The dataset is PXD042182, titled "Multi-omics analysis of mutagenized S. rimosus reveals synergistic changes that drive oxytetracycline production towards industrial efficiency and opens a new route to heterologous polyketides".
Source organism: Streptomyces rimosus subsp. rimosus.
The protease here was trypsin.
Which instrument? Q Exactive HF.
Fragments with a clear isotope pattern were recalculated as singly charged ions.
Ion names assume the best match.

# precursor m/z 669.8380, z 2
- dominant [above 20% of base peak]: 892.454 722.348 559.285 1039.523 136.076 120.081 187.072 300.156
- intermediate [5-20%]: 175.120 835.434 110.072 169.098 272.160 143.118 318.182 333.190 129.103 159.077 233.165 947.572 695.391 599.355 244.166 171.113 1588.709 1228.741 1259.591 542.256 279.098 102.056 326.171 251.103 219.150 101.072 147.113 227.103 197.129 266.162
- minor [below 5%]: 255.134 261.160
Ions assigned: 892.454 y8, 722.348 y6, 559.285 y5, 1039.523 y9, 136.076 Y immonium, 120.081 F immonium, 187.072 b2, 300.156 b3, 175.120 y1, 835.434 y7, 272.160 a3, 143.118 int. GI-CO, 318.182 int. LFG, 333.190 y3, 159.077 a2, 233.165 int. LF-CO, 171.113 int. GI, 542.256 y5-NH3, 102.056 E immonium, 227.103 int. PE, 261.160 int. LF
First choice: GELFGIYPEGTR (prob. 0.99)
PTMs: none
Calculated monoisotopic mass: 1337.6616 Da
Bonds covered: 8 of 11
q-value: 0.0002
Precursor neutral mass: 1337.661 Da
Order not fixed by the main ion series: G1-E2, P8-E9, G10-T11